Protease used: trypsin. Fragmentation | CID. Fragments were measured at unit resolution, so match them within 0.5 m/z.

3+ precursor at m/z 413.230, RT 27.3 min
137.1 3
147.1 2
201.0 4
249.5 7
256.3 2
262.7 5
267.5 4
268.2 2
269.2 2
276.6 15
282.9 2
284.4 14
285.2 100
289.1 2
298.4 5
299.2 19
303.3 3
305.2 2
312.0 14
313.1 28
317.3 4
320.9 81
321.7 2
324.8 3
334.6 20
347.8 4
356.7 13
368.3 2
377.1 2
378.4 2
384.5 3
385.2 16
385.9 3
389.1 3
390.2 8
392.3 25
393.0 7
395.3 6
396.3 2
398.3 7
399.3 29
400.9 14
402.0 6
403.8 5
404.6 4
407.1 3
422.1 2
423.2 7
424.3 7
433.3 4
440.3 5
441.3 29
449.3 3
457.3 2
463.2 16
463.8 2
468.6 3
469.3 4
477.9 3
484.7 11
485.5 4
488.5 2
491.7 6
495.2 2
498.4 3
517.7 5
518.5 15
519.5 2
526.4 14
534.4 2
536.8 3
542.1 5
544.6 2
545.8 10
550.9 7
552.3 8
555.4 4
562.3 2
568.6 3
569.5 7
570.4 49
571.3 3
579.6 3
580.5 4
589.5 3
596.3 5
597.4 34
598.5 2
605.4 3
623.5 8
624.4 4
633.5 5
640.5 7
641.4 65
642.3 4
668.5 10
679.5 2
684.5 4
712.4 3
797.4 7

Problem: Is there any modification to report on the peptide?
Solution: Yes; a heavy SILAC label on K2 and a heavy SILAC label on K11.

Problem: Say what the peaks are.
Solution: 441.3 y4 | 570.4 y5 +E | 285.2 y5(2+) | 641.4 y6 +A | 320.9 y6(2+) | 712.4 y7 +A | 356.7 y7(2+) | 545.8 y10(2+) +K(+8)EI | 284.4 b2 +FK(+8) | 526.4 b4 +EI | 597.4 b5 +A | 299.2 b5(2+) | 668.5 b6 +A | 334.6 b6(2+) | 797.4 b7 +E | 399.3 b7(2+) | 463.2 b8(2+) +Q | 390.2 b7-18(2+) | 385.2 a3 | 571.3 y5 M+1 | 598.5 b5 M+1 | 642.3 y6 M+1

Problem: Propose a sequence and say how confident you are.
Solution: FK(+8)EIAAEQGTK(+8)
Confidence in the match: 0.99

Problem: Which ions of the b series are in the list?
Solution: b2, b4, b5, b6, b7 and b8.

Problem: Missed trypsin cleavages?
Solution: No.